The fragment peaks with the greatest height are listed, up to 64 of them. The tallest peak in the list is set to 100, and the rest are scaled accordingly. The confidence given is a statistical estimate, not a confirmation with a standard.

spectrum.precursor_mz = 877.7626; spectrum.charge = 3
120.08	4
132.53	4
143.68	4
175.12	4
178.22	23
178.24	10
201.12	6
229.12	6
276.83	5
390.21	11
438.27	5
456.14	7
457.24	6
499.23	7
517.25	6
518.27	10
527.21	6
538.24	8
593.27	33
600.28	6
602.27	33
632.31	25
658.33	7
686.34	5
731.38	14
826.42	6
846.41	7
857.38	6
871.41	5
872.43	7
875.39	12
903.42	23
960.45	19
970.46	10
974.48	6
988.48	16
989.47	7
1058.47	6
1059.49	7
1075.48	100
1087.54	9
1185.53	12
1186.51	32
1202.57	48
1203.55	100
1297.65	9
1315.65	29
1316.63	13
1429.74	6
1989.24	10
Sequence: AGTTWTQEIVDLIQN[+0.9840]GGDVNQSQR, very high
Modified residues: deamidation on N15; Theoretical neutral mass: 2630.2572 Da; Intensity explained: 82%; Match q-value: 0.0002; Order not shown by the fragments: A1-W5, T6-E8, S22-Q23
Assignments:
mz,ion
175.12,y1
390.21,y3
518.27,y4
632.31,y5
731.38,y6
846.41,y7
903.42,y8
960.45,y9
1075.48,y10
538.24,y10++
1203.55,y11
602.27,y11++
1316.63,y12
517.25,b5
875.39,b8
988.48,b9
1087.54,b10
1202.57,b11
1315.65,b12
1058.47,y10-NH3
1186.51,y11-NH3
593.27,y11-H2O++
499.23,b5-H2O
600.28,b6-H2O
857.38,b8-H2O
970.46,b9-H2O
1185.53,b11-NH3
1297.65,b12-H2O
201.12,internal DL-CO
229.12,internal DL

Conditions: Proteins were proteolysed with trypsin. Acquisition details: instrument Orbitrap Fusion Lumos, fragmentation HCD.